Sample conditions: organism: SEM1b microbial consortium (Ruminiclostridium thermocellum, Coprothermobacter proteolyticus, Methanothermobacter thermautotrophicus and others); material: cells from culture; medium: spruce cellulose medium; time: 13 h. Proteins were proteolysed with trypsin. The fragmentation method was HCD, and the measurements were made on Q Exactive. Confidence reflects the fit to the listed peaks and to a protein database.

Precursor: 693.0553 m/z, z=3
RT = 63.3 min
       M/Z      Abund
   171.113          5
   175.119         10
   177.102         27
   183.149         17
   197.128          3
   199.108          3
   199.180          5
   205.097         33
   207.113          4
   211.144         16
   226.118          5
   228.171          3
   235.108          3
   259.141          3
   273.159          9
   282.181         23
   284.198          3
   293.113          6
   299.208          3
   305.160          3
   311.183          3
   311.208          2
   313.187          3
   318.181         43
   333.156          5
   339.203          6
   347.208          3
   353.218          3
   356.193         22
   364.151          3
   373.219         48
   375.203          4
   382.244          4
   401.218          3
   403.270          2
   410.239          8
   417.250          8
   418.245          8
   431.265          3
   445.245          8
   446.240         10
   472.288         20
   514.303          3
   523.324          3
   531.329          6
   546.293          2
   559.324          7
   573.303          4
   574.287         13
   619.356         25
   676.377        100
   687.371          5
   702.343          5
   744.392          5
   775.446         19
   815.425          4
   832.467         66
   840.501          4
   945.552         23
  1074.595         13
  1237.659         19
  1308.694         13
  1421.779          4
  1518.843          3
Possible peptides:
1. GFIIGAPIAYELGAGFVP(ox)IR | 0.70
Ion assignments:
175.119: y1
177.102: a2
205.097: b2
226.118: internal GAP
282.181: internal API
284.198: internal IIG
318.181: b3
333.156: internal GAGF
339.203: internal IGAP
353.218: internal APIA
364.151: internal AYE
375.203: internal AGFV
403.270: a4
431.265: b4
445.245: internal PIAY
531.329: a6
559.324: b6
574.287: internal PIAYE
687.371: internal PIAYEL
775.446: y7
832.467: y8
840.501: b9
945.552: y9
1074.595: y10
1237.659: y11
1308.694: y12
1421.779: y13
1518.843: y14